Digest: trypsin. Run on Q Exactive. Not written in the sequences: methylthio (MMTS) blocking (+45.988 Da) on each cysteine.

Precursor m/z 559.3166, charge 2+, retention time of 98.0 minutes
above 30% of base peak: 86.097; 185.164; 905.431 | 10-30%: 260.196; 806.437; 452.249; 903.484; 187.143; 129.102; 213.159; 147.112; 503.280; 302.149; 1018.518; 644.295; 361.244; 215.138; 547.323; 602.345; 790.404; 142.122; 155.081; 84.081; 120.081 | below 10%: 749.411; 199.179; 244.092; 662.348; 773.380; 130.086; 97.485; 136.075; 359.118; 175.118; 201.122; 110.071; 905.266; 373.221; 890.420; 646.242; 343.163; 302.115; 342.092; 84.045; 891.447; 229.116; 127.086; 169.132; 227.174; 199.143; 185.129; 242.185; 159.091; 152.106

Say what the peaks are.
86.097 = immonium L/I | 260.196 = y2 | 806.437 = y8 | 452.249 = y9^2+ | 903.484 = y9 | 187.143 = a2 | 129.102 = y1-18 | 147.112 = y1 | 503.280 = y5 | 302.149 = internal PGF | 215.138 = b2 | 602.345 = y6 | 155.081 = internal PG | 84.081 = immonium K-17 | 120.081 = immonium F | 749.411 = y7 | 244.092 = internal GAD | 130.086 = y1-17 | 201.122 = internal DL-28 | 229.116 = internal DL | 127.086 = internal PG-28 | 242.185 = y2-18

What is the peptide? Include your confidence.
LTPGFVGADLK
Confidence: confident, 99%
Looks chimeric with: VLDQDWTLK (2+, m/z 559.30): 213.159 = b2 | 361.244 = y3 | 547.323 = y4 | 662.348 = y5 | 790.404 = y6 | 905.431 = y7 | 1018.518 = y8